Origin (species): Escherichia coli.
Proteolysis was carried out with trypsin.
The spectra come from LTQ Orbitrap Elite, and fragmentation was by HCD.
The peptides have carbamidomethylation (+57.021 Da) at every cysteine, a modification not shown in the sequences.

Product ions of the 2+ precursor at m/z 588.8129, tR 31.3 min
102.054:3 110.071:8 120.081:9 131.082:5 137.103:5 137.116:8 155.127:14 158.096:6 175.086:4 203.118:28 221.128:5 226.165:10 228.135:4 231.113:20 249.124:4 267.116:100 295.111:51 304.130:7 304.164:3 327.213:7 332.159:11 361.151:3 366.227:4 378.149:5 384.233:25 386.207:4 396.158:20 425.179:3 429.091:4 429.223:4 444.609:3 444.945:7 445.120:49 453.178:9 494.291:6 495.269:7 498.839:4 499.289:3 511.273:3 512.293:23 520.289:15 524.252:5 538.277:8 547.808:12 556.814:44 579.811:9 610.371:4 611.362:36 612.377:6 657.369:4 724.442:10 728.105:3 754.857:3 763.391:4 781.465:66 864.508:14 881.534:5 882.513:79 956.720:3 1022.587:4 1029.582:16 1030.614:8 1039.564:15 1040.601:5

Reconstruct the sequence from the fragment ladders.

The precursor sits at m/z 588.8129 with charge 2+, so the neutral mass is 1175.611 Da.

Start at 19.018 (water plus a proton) and follow the y series from the C-terminus:
y1 155.127: +136.109 = K(+8.01)
y2 226.165: +71.038 = A
y3 327.213: +101.048 = T
y4 384.233: +57.020 = G
y5 512.293: +128.060 = Q
y6 611.362: +99.069 = V
y7 724.442: +113.080 = L/I
y8 781.465: +57.023 = G
y9 882.513: +101.048 = T
y10 1029.582: +147.069 = F
From the end of the y ladder to the whole peptide (MH+): 147.04 = M(+15.99)

b ladder, starting at 1.007 for a proton, read from the N-terminus:
b2 295.111: +294.104 = a gap that may be F + M(+15.99), or M + Y (this step gives no order)
b3 396.158: +101.047 = T
b4 453.178: +57.020 = G

matched_peptide = M[+15.9949]FTGIVQGTAK[+8.0142]; calculated_mass = 1175.610 Da. The ladders do not distinguish L from I.

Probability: 0.99
Peak identities: 267.116 a2 | 882.513 y9 | 781.465 y8 | 295.111 b2 | 556.814 parent-64^2 | 611.362 y6 | 384.233 y4 | 512.293 y5 | 396.158 b3 | 231.113 b2-64 | 1029.582 y10 | 155.127 y1 | 864.508 y9-18 | 332.159 b3-64 | 724.442 y7 | 226.165 y2 | 453.178 b4 | 579.811 parent-18^2 | 120.081 imm. F | 137.116 y1-18 | 495.269 y5-17 | 327.213 y3 | 221.128 internal FT-28 | 378.149 b3-18 | 228.135 internal VQ | 249.124 internal FT | 366.227 y4-18